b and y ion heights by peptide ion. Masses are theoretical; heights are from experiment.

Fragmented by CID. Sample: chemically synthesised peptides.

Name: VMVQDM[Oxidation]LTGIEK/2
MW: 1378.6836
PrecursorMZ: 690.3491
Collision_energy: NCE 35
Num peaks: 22
231.116 110 b2
276.155 90 y2
330.185 70 b3
389.239 30 y3
446.261 230 y4
458.243 40 b4
525.760 80 y9 2+
547.309 160 y5
573.270 100 b5
575.295 999 y10 2+
640.815 90 y11 2+
660.393 80 y6
720.305 20 b6
807.428 160 y7
833.390 70 b7
922.455 440 y8
934.437 80 b8
991.459 30 b9
1050.514 400 y9
1104.543 130 b10
1149.582 340 y10
1233.585 60 b11

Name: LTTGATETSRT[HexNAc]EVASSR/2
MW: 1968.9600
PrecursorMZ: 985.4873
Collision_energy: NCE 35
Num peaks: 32
349.183 60 y3
420.220 160 y4
444.245 20 b5
509.762 20 b10 2+
519.289 789 y5
554.783 40 y8 2+
598.299 80 y9 2+
648.331 759 y6
674.336 40 b7
713.344 100 y11 2+
726.347 70 b12 2+
763.868 70 y12 2+
775.383 20 b8
799.387 50 y13 2+
827.898 220 y14 2+
862.415 999 b9
878.421 200 y15 2+
928.945 140 y16 2+
952.458 330 y7
1018.516 170 b10
1108.559 10 y8
1195.591 40 y9
1296.639 100 y10
1322.643 40 b11
1425.682 10 y11
1451.686 679 b12
1526.729 20 y12
1550.754 100 b13
1621.792 80 b14
1654.788 10 y14
1708.824 80 b15
1795.856 220 b16

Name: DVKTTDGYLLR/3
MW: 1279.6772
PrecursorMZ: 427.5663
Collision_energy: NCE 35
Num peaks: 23
175.119 119 y1
201.147 328 y3 2+
215.103 239 b2
282.679 89 y4 2+
288.203 656 y2
311.190 134 y5 2+
330.664 89 b6 2+
343.198 30 b3
359.174 75 b7 2+
368.703 60 y6 2+
401.287 999 y3
419.227 104 y7 2+
440.706 268 b8 2+
469.751 30 y8 2+
497.248 283 b9 2+
533.798 597 y9 2+
545.293 75 b5
553.790 30 b10 2+
564.350 89 y4
621.372 75 y5
660.320 89 b6
717.341 149 b7
880.405 75 b8

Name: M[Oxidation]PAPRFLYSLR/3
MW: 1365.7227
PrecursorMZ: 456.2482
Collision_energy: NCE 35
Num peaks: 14
245.095 105 b2
316.133 79 b3
358.681 53 b6 2+
375.235 105 y3
413.185 26 b4
415.223 53 b7 2+
496.755 26 b8 2+
526.306 999 y8 2+
538.298 131 y4
540.271 26 b9 2+
561.825 473 y9 2+
569.286 79 b5
596.813 79 b10 2+
610.351 552 y10 2+

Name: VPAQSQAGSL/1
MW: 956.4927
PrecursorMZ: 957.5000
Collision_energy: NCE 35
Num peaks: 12
347.193 22 y4
396.224 285 b4
475.251 88 y5
483.256 176 b5
562.283 143 y6
611.315 637 b6
682.352 999 b7
690.342 198 y7
739.373 494 b8
761.379 110 y8
826.405 395 b9
858.432 582 y9

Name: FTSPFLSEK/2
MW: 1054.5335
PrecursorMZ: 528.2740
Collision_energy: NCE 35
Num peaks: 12
249.123 250 b2
336.155 20 b3
360.700 20 y6 2+
363.187 40 y3
404.216 140 y7 2+
476.271 30 y4
623.340 20 y5
693.361 20 b6
720.393 360 y6
807.425 999 y7
908.472 60 y8
909.435 30 b8

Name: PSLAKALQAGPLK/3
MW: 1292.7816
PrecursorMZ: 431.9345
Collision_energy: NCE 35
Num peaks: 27
147.113 60 y1
185.092 90 b2
243.158 40 y5 2+
249.158 30 b5 2+
260.197 20 y2
284.676 70 b6 2+
298.176 130 b3
307.187 270 y6 2+
341.218 549 b7 2+
357.250 180 y3
363.729 180 y7 2+
369.213 30 b4
399.248 70 y8 2+
405.248 889 b8 2+
414.271 799 y4
440.766 200 b9 2+
469.277 130 b10 2+
485.308 999 y5
497.308 100 b5
517.803 20 b11 2+
555.356 10 y11 2+
568.345 589 b6
574.345 190 b12 2+
613.367 569 y6
681.429 270 b7
726.451 40 y7
809.488 40 b8

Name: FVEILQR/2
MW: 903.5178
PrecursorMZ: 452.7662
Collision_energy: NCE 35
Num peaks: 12
175.119 30 y1
247.144 330 b2
303.178 80 y2
376.187 130 b3
379.232 10 y6 2+
416.262 160 y3
489.271 80 b4
529.346 180 y4
602.355 50 b5
658.388 999 y5
730.413 30 b6
757.457 20 y6

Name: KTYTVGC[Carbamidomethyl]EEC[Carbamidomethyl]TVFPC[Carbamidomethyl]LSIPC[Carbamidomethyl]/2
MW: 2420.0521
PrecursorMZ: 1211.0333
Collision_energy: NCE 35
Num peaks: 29
389.185 30 y3
476.217 30 y4
593.329 50 b5
650.351 10 b6
788.345 10 b13 2+
810.381 30 b7
836.871 40 b14 2+
846.385 450 y7
916.886 30 b15 2+
939.424 40 b8
973.428 100 b16 2+
993.453 440 y8
1016.944 60 b17 2+
1068.467 70 b9
1073.486 290 b18 2+
1092.522 30 y9
1122.013 30 b19 2+
1193.569 100 y10
1228.497 30 b10
1329.545 50 b11
1353.600 30 y11
1428.613 759 b12
1482.643 10 y12
1575.682 999 b13
1611.685 30 y13
1672.734 20 b14
1828.737 30 y15
1832.765 20 b15
1945.849 70 b16

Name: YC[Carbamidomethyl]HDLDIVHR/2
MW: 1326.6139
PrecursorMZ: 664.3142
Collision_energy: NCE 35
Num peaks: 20
312.178 70 y2
324.101 60 b2
376.724 20 y6 2+
411.246 130 y3
434.238 20 y7 2+
461.160 70 b3
502.767 999 y8 2+
524.330 240 y4
576.187 130 b4
577.258 30 b9 2+
582.783 170 y9 2+
639.357 180 y5
689.271 90 b5
752.441 240 y6
804.298 180 b6
867.468 340 y7
917.382 100 b7
1004.527 370 y8
1016.451 90 b8
1153.510 80 b9

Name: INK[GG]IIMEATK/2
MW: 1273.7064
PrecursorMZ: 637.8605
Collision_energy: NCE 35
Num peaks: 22
228.134 50 b2
248.160 50 y2
290.144 10 y5 2+
319.198 130 y3
414.244 10 b6 2+
448.240 200 y4
470.272 470 b3
514.284 70 b8 2+
524.297 539 y8 2+
564.808 120 b9 2+
579.281 599 y5
581.318 999 y9 2+
583.356 509 b4
692.365 769 y6
696.440 230 b5
805.449 649 y7
827.481 120 b6
956.523 70 b7
1027.560 120 b8
1047.587 300 y8
1128.608 130 b9
1161.630 20 y9

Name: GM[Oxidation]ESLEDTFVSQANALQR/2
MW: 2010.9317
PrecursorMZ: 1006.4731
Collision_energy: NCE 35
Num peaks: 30
303.178 40 y2
416.262 100 y3
487.299 100 y4
534.223 30 b5
601.342 210 y5
663.265 40 b6
672.379 290 y6
778.292 60 b7
796.407 20 y14 2+
800.437 170 y7
879.340 80 b8
887.469 999 y8
904.445 30 y16 2+
977.962 20 y17 2+
986.538 300 y9
1026.408 80 b9
1125.477 290 b10
1133.606 200 y10
1212.509 60 b11
1234.654 130 y11
1340.568 70 b12
1349.681 150 y12
1411.605 70 b13
1478.723 110 y13
1525.647 30 b14
1591.807 20 y14
1596.685 50 b15
1678.839 10 y15
1709.769 30 b16
1837.827 40 b17

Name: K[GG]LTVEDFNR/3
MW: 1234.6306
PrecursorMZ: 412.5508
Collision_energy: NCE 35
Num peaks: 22
175.119 70 y1
218.619 90 y3 2+
229.142 40 b3 2+
276.132 390 y4 2+
278.676 100 b4 2+
289.162 300 y2
340.654 320 y5 2+
343.198 759 b5 2+
356.229 170 b2
390.188 100 y6 2+
400.711 999 b6 2+
436.230 330 y3
440.712 130 y7 2+
457.277 200 b3
474.245 130 b7 2+
531.267 30 b8 2+
551.257 829 y4
556.345 460 b4
680.300 210 y5
685.388 180 b5
779.368 10 y6
800.415 50 b6